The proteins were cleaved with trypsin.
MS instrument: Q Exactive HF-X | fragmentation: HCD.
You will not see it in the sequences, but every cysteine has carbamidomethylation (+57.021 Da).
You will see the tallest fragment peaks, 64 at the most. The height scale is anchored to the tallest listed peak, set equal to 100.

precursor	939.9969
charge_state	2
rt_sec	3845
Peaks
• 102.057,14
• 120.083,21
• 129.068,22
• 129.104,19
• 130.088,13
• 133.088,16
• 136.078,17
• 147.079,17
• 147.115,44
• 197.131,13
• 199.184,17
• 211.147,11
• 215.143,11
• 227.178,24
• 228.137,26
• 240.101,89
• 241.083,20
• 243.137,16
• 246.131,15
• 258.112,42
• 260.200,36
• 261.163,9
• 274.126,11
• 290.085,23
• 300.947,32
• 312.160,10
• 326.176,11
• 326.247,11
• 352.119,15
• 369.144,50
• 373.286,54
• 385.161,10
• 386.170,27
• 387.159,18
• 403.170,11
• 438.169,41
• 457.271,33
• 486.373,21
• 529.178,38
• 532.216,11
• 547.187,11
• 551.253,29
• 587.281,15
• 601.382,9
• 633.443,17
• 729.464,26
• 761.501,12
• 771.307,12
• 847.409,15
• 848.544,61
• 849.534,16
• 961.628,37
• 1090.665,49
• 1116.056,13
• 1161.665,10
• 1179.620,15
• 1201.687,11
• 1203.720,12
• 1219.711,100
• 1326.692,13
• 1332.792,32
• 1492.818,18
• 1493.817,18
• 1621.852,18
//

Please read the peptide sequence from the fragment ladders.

The neutral mass of the precursor (m/z 939.9969, 2+) is 1877.979 Da.

y series, read from the C-terminus, beginning at water plus a proton (19.018):
y1 147.115: +128.097 = K
y2 260.200: +113.085 = L/I
y3 373.286: +113.086 = L/I
y4 486.373: +113.087 = L/I
y5 633.443: +147.070 = F
y6 761.501: +128.058 = Q
y7 848.544: +87.043 = S
y8 961.628: +113.084 = L/I
y9 1090.665: +129.037 = E
y10 1219.711: +129.046 = E
y11 1332.792: +113.081 = L/I
y12 1492.818: +160.026 = C(+57.02)
Mass difference, last y ion to MH+: 386.17 = residues left unassigned

b ladder, read from the N-terminal end, beginning with a proton (1.007):
b2 258.112: +257.105 = tentatively A + W, or E + Q, order unknown
b3 387.159: +129.047 = E
b4 547.187: +160.028 = C(+57.02)

These steps get as far as (257.105 Da)ECLEELSQFLLLK, leaving the gaps open. L = Leu or Ile.

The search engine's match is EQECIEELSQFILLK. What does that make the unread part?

EQ weighs 257.101, for the gap of 257.105.
Whole peptide: calculated 1877.944 Da, measured 1877.979.

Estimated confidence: almost certain
Matched peaks: 147.115 y1 | 260.200 y2 | 373.286 y3 | 486.373 y4 | 633.443 y5 | 761.501 y6 | 848.544 y7 | 961.628 y8 | 1090.665 y9 | 1219.711 y10 | 1332.792 y11 | 1492.818 y12 | 258.112 b2 | 387.159 b3 | 547.187 b4 | 129.104 y1-H2O | 130.088 y1-NH3 | 240.101 b2-H2O | 241.083 b2-NH3 | 369.144 b3-H2O | 529.178 b4-H2O | 771.307 b6-H2O | 102.057 a1 | 199.184 internal-IL-CO | 215.143 internal-IE-CO | 227.178 internal-IL | 243.137 internal-IE | 246.131 internal-CI-CO | 261.163 internal-FI | 274.126 internal-CI | 290.085 internal-EC | 385.161 internal-ECI-H2O | 403.170 internal-ECI | 532.216 internal-ECIE | 120.083 F immonium | 1493.817 y12 M+1